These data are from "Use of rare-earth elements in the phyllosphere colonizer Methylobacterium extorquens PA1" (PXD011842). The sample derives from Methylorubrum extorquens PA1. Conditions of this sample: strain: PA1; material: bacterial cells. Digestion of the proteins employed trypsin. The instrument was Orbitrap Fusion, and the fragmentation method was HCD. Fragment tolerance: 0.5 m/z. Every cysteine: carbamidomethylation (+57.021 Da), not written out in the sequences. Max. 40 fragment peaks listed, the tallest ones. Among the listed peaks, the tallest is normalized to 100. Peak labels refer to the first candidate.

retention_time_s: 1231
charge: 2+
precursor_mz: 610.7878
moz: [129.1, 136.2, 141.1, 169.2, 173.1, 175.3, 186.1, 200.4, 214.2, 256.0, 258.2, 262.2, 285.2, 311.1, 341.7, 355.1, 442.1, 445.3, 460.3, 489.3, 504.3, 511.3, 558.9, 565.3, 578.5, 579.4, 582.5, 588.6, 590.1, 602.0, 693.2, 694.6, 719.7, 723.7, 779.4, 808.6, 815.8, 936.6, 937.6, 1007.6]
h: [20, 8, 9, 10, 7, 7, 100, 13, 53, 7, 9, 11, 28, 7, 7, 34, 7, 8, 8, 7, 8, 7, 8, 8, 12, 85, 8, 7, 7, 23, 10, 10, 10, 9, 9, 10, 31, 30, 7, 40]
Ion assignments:
175.3	y1
262.2	y2
579.4	y5
694.6	y6
808.6	y7
936.6	y9
1007.6	y10
504.3	y10++
214.2	b2
285.2	b3
779.4	b9-NH3
186.1	a2
602.0	precursor-H2O++
136.2	imm(Y)
937.6	y9 isotope
Match: NVAGANDPGYSR 99%
PTMs: none | Calculated monoisotopic mass: 1219.5582 Da | Precursor mass error: +2.4 ppm | Explained intensity: 62% | Cleavages seen: 7 of 11 | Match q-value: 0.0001